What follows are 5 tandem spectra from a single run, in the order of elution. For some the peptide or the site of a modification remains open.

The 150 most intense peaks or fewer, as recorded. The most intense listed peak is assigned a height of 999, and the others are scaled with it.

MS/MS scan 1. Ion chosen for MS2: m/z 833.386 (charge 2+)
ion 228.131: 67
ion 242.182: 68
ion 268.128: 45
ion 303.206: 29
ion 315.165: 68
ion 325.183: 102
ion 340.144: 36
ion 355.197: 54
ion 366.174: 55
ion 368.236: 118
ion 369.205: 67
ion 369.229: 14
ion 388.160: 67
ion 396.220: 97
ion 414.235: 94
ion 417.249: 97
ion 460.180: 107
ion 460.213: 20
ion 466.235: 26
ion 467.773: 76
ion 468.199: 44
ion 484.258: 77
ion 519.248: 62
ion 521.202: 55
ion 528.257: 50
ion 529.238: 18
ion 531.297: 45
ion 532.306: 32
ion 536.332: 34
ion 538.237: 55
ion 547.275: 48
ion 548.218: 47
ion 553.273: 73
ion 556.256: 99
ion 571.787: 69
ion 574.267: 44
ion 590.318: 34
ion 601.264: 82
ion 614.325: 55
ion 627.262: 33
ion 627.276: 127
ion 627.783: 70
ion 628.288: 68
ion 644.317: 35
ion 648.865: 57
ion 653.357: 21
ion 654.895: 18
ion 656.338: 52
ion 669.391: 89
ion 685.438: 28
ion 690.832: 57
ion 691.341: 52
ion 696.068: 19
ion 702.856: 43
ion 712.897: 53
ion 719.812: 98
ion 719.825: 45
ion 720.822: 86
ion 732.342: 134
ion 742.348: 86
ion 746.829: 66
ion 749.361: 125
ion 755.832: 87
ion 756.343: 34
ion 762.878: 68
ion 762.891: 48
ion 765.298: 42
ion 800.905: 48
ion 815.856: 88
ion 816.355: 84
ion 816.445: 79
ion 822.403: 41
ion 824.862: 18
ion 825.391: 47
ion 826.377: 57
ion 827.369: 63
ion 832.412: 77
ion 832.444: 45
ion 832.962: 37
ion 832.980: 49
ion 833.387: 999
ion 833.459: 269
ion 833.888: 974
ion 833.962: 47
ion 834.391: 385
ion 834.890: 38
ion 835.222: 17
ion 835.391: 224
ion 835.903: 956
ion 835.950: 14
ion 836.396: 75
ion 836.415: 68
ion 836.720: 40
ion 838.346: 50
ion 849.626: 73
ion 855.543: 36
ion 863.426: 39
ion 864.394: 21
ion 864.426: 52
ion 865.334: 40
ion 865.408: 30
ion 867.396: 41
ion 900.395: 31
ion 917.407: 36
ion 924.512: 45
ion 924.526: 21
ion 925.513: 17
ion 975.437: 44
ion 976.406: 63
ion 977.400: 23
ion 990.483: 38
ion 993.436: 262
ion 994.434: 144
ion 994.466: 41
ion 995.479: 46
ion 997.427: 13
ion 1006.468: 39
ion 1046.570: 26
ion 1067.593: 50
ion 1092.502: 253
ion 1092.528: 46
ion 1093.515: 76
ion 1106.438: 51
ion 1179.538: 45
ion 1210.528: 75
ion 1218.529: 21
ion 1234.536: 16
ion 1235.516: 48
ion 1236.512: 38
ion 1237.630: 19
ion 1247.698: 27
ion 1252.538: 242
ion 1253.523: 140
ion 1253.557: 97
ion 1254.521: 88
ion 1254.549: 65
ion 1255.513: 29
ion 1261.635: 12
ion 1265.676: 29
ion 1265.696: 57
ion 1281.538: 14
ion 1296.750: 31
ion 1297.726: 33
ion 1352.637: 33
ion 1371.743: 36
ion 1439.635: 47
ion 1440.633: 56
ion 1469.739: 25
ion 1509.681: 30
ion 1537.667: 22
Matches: {"GVASVC(cam)VEDW(diox)NNRK": 0.90}
Marked peaks: 228.131 b3, 315.165 b4, 396.220 b5-H2O, 414.235 b5, 417.249 y3, 531.297 y4, 538.237 y8-NH3++, 556.256 b6-H2O, 574.267 b6, 719.825 y11++, 732.342 y5-NH3, 746.829 y12-NH3++, 749.361 y5, 824.862 prec-NH3++, 833.387 prec++, 833.888 prec++ 13C, 834.391 prec++ 13C2, 834.890 prec++ 13C3, 864.394 y6, 917.407 b9, 975.437 y7-H2O, 976.406 y7-NH3, 993.436 y7, 994.434 y7 13C, 1092.502 y8, 1093.515 y8 13C, 1234.536 y9-H2O, 1235.516 y9-NH3, 1236.512 y9-NH3 13C, 1252.538 y9, 1509.681 y12

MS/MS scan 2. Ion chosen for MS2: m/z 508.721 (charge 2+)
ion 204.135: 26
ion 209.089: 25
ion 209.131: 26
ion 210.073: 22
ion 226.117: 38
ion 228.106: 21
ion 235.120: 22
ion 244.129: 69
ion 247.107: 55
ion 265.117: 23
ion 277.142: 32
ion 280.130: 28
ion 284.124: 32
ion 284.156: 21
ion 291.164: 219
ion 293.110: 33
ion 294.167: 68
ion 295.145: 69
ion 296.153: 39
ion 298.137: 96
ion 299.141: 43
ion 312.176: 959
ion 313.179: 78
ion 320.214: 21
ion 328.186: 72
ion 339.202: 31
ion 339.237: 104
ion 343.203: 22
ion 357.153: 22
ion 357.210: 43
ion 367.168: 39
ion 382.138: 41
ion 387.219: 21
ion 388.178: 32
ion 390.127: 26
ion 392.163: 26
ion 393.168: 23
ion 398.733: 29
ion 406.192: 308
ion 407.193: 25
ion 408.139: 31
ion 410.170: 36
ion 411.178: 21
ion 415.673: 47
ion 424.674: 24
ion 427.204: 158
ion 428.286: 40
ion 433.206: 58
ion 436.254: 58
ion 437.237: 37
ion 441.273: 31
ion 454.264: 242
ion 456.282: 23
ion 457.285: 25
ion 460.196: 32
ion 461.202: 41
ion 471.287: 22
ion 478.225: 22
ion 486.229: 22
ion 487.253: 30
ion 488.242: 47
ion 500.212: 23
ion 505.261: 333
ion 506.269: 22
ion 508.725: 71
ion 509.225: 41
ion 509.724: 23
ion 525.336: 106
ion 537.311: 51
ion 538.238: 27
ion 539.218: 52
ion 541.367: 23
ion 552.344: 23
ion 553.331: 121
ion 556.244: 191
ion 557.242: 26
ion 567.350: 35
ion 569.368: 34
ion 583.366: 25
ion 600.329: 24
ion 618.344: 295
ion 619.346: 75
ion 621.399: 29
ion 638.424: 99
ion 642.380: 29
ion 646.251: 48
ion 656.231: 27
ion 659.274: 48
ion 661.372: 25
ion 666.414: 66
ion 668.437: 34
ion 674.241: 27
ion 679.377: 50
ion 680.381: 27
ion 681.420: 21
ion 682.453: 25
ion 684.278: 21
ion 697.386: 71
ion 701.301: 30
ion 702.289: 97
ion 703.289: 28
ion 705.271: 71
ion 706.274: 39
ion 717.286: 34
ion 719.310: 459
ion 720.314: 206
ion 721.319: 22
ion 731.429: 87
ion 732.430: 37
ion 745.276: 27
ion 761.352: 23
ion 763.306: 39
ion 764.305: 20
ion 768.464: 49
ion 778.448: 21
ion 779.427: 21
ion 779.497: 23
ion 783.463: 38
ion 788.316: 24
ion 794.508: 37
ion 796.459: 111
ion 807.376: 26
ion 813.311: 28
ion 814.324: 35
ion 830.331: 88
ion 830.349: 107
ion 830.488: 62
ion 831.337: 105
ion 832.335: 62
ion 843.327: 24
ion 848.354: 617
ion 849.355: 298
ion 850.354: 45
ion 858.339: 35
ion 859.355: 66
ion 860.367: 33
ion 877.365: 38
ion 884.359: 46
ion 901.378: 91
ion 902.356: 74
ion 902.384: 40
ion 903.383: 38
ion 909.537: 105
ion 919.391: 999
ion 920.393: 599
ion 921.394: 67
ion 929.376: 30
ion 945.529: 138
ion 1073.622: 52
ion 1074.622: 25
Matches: {"PAEYEDHR": 0.99}
Marked peaks: 265.117 internal-EY-CO, 280.130 b3-H2O, 293.110 internal-EY, 294.167 y2-H2O, 295.145 y2-NH3, 298.137 b3, 299.141 b3 13C, 312.176 y2, 313.179 y2 13C, 390.127 internal-YED-H2O, 408.139 internal-YED, 410.170 y3-NH3, 415.673 y6-H2O++, 424.674 y6++, 427.204 y3, 433.206 a4, 460.196 y7++, 461.202 b4, 500.212 prec-NH3++, 508.725 prec++, 509.225 prec++ 13C, 509.724 prec++ 13C2, 538.238 y4-H2O, 539.218 y4-NH3, 556.244 y4, 701.301 y5-H2O, 702.289 y5-NH3, 703.289 y5-NH3 13C, 705.271 b6, 706.274 b6 13C, 719.310 y5, 720.314 y5 13C, 721.319 y5 13C2, 830.349 y6-H2O, 831.337 y6-NH3, 832.335 y6-NH3 13C, 848.354 y6, 849.355 y6 13C, 850.354 y6 13C2, 901.378 y7-H2O, 902.356 y7-NH3, 902.384 y7-H2O 13C, 903.383 y7-H2O 13C2, 919.391 y7, 920.393 y7 13C, 921.394 y7 13C2

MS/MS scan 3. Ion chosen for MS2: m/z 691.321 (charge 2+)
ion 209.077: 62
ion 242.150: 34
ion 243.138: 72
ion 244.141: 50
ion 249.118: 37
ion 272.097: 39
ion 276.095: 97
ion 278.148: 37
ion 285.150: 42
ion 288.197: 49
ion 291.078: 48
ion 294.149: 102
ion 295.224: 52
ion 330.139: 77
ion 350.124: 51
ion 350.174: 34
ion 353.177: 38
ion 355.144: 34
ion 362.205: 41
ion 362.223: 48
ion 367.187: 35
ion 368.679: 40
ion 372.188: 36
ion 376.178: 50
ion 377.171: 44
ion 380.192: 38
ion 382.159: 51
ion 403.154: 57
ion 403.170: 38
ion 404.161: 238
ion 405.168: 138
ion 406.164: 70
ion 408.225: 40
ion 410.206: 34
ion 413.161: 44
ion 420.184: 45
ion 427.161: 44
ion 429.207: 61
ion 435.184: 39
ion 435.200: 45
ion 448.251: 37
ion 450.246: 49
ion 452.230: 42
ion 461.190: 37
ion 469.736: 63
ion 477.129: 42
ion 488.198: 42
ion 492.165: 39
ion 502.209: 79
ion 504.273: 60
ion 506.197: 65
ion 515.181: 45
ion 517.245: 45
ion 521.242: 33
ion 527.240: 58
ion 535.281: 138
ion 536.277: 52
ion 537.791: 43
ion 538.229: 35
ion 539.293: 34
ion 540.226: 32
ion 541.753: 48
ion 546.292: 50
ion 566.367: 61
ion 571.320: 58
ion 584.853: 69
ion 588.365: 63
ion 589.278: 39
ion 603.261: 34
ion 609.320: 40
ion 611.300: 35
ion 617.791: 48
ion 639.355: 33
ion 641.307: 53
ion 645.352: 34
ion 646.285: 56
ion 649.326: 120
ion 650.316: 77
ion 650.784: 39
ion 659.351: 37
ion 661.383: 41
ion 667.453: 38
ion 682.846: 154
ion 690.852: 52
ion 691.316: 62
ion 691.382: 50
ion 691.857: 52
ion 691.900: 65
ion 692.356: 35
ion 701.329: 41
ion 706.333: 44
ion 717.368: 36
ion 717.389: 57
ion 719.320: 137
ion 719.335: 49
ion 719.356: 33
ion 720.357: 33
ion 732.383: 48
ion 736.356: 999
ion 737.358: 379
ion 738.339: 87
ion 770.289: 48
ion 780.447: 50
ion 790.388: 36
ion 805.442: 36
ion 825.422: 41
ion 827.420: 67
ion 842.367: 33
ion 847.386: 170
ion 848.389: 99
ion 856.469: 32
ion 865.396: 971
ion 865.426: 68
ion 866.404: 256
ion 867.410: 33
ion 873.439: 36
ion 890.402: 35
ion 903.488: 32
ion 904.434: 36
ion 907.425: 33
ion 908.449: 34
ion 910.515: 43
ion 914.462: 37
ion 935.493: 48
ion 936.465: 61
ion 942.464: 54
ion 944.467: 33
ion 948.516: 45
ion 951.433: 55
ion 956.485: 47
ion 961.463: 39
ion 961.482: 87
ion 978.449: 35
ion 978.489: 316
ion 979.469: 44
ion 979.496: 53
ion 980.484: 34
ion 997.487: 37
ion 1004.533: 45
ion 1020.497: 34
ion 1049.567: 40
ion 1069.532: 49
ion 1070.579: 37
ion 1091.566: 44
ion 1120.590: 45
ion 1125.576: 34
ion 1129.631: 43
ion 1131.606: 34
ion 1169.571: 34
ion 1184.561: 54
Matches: {"C(pyrocam)FLLESNSSSVR": 0.75}
Marked peaks: 291.078 b2, 368.679 y7++, 404.161 b3, 405.168 b3 13C, 448.251 y4, 517.245 b4, 535.281 y5, 546.292 y10++, 611.300 y11-NH3++, 646.285 b5, 649.326 y6, 691.316 prec++, 719.335 y7-NH3, 736.356 y7, 737.358 y7 13C, 847.386 y8-H2O, 848.389 y8-H2O 13C, 865.396 y8, 866.404 y8 13C, 867.410 y8 13C2, 961.463 y9-NH3, 978.489 y9, 979.496 y9 13C, 1091.566 y10

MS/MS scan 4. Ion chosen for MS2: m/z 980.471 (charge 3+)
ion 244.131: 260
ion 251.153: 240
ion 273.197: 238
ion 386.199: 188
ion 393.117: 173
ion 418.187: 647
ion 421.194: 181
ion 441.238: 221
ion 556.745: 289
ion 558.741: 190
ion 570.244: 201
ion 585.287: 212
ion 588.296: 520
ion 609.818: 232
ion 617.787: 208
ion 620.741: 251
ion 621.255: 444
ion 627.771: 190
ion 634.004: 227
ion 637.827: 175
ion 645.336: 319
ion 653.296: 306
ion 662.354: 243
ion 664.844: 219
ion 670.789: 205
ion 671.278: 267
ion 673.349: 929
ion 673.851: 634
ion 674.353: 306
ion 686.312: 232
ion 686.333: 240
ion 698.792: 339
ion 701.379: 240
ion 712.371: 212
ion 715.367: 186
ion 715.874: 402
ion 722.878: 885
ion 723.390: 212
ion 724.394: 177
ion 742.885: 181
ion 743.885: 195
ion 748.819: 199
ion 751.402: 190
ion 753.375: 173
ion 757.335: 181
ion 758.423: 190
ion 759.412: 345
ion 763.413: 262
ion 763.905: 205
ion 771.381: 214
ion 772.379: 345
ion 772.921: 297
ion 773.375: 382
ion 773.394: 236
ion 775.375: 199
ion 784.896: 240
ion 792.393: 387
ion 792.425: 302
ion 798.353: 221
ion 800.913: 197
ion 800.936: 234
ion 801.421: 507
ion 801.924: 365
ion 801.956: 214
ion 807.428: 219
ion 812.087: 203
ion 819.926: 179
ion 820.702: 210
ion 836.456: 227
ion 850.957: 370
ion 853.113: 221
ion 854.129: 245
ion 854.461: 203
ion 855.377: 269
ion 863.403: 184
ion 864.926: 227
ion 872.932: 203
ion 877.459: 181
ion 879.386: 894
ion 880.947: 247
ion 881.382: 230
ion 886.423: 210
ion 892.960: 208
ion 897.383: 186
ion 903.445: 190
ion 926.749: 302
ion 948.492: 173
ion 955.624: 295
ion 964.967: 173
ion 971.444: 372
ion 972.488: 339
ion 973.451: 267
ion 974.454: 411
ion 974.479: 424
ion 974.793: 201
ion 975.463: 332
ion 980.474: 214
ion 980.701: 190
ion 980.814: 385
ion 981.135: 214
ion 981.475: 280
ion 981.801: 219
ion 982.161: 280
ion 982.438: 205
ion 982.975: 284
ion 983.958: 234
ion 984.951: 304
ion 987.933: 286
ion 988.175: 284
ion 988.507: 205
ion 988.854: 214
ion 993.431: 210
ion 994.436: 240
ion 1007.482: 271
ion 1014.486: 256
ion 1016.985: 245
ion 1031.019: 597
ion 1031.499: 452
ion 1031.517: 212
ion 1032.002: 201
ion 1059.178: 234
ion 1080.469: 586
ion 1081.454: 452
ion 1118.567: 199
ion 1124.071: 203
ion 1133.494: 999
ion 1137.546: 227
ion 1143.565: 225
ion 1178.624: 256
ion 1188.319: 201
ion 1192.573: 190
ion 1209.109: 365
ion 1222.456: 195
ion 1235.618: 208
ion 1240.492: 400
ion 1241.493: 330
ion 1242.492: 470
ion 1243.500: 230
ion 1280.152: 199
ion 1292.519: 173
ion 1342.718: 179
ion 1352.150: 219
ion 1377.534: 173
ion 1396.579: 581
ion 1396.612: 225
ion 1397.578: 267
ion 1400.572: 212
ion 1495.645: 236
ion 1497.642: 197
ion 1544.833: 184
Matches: {"GLNTFLHTSFINVVGVC(cam)SNP(ox)SGLC(cam)SDK": 0.25}
Marked peaks: 244.131 y2-H2O, 386.199 b4, 620.741 y11++, 664.844 b12-NH3++, 673.349 b12++, 673.851 b12++ 13C, 674.353 b12++ 13C2, 698.792 y13++, 722.878 b13++, 763.413 b14-H2O++, 763.905 b14-NH3++, 792.425 b15-NH3++, 800.936 b15++, 879.386 y8, 974.479 prec-H2O+++, 980.474 prec+++, 980.814 prec+++ 13C, 984.951 y18++, 993.431 y9, 994.436 y9 13C, 1031.019 b19++, 1031.517 b19++ 13C, 1080.469 y10, 1118.567 b10, 1240.492 y11, 1241.493 y11 13C, 1242.492 y11 13C2, 1243.500 y11 13C3, 1396.579 y13, 1397.578 y13 13C, 1495.645 y14

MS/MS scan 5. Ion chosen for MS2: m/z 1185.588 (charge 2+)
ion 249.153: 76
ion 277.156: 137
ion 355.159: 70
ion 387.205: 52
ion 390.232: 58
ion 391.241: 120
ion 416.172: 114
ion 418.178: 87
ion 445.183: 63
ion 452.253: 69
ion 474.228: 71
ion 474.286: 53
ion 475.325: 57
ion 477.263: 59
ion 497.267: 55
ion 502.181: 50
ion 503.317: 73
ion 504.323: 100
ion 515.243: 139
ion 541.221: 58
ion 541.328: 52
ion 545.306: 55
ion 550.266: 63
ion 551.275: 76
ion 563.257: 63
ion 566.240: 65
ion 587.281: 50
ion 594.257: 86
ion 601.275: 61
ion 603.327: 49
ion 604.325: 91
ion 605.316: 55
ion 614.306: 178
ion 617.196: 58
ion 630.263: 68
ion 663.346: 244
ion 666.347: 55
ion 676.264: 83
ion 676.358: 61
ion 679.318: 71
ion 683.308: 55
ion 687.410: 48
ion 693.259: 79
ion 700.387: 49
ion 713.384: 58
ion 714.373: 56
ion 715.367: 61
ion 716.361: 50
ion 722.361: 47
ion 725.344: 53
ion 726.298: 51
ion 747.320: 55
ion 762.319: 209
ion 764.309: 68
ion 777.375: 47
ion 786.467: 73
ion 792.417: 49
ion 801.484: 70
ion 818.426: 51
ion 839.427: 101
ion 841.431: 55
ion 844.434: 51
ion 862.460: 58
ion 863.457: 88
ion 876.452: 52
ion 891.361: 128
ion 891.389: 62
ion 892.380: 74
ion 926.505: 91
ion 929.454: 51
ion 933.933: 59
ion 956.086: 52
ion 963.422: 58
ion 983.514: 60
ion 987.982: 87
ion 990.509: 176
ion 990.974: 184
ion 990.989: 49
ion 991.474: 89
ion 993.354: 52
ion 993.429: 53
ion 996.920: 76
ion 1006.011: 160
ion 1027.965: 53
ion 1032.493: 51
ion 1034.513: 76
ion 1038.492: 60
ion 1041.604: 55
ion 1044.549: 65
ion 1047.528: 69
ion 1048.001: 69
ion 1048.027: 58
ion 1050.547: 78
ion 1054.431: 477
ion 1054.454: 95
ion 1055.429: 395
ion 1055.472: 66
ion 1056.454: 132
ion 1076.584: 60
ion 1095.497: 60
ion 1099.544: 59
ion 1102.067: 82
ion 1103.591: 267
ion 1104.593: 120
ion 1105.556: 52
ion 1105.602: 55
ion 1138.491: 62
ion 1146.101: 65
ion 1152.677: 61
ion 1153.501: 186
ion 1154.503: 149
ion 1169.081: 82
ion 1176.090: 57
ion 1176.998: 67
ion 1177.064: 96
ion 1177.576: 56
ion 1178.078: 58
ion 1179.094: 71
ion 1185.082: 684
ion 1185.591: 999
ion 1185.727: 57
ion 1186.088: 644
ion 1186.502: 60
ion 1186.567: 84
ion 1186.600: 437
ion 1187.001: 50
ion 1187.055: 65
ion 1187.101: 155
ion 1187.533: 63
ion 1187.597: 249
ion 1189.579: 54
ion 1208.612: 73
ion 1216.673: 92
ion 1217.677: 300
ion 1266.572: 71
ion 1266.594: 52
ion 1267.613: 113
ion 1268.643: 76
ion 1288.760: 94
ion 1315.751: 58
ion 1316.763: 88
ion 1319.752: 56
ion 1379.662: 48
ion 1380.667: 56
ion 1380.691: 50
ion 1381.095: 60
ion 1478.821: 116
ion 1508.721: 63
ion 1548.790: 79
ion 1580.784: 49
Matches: {"YLLLC(cam)QAQLLVYENEDEQK with an M+1 precursor": 0.99}
Marked peaks: 277.156 b2, 387.205 internal-LLC(cam), 390.232 b3, 475.325 a4, 502.181 internal-EDEQ, 503.317 b4, 504.323 b4 13C, 630.263 y5-H2O, 663.346 b5, 762.319 y6, 844.434 b7-H2O, 862.460 b7, 863.457 b7 13C, 891.361 y7, 933.933 y15++, 990.509 b8, 1038.492 y17-NH3++, 1054.431 y8, 1055.429 y8 13C, 1103.591 b9, 1104.593 b9 13C, 1105.602 b9 13C2, 1153.501 y9, 1154.503 y9 13C, 1176.090 prec-H2O++, 1185.082 prec++, 1185.591 prec++ 13C, 1186.088 prec++ 13C2, 1186.600 prec++ 13C3, 1216.673 b10, 1217.677 b10 13C, 1266.572 y10, 1315.751 b11, 1316.763 b11 13C, 1379.662 y11, 1380.667 y11 13C, 1478.821 b12

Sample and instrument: The biological source of the sample is Mus musculus. The study asks how macrophage metabolism and proteome are reprogrammed in two mouse models of beta-globin disorders: Berkeley sickle cell mice (Berk-ss) and beta-thalassemia mice (Hbbth3/+). Both are compared with background C57BL6/J mice. Spleen macrophages, liver macrophages and peripheral blood mononuclear cells were profiled by metabolomics and proteomics. Experimental condition: material: spleen macrophages; health: beta-thalassemia; genotype: Hbbth3/+ (heterozygous beta1/beta2 globin deletion). The protein sample was treated with trypsin for digestion. The mass spectrometer was timsTOF Pro 2.